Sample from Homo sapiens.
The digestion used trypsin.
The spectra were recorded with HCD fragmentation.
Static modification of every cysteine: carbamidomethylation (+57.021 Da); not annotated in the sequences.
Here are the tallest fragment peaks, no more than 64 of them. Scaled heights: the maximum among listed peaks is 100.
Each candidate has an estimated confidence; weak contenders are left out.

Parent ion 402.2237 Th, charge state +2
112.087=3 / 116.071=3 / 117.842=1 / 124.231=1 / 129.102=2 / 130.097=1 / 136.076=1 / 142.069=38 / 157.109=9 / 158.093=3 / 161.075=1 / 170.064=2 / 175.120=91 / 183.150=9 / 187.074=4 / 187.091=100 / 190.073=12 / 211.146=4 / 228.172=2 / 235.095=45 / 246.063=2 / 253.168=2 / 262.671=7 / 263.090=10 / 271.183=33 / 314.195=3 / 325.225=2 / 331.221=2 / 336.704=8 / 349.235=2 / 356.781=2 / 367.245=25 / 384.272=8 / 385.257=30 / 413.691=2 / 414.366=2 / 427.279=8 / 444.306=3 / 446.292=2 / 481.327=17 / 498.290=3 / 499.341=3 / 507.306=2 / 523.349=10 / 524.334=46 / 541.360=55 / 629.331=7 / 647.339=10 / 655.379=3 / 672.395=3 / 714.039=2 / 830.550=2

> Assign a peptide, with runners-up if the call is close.
MMPIRR (prob. 99%)

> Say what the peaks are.
* 175.120 = y1
* 331.221 = y2
* 444.306 = y3
* 541.360 = y4
* 271.183 = y4++
* 672.395 = y5
* 336.704 = y5++
* 263.090 = b2
* 629.331 = b5
* 157.109 = y1-H2O
* 158.093 = y1-NH3
* 314.195 = y2-NH3
* 427.279 = y3-NH3
* 523.349 = y4-H2O
* 524.334 = y4-NH3
* 262.671 = y4-NH3++
* 655.379 = y5-NH3
* 235.095 = a2
* 183.150 = internal-PI-CO
* 211.146 = internal-PI
* 367.245 = internal-PIR
* 498.290 = internal-MPIR
* 112.087 = imm. R-NH3

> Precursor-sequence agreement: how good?
Computed m/z 402.2226, giving +2.8 ppm error.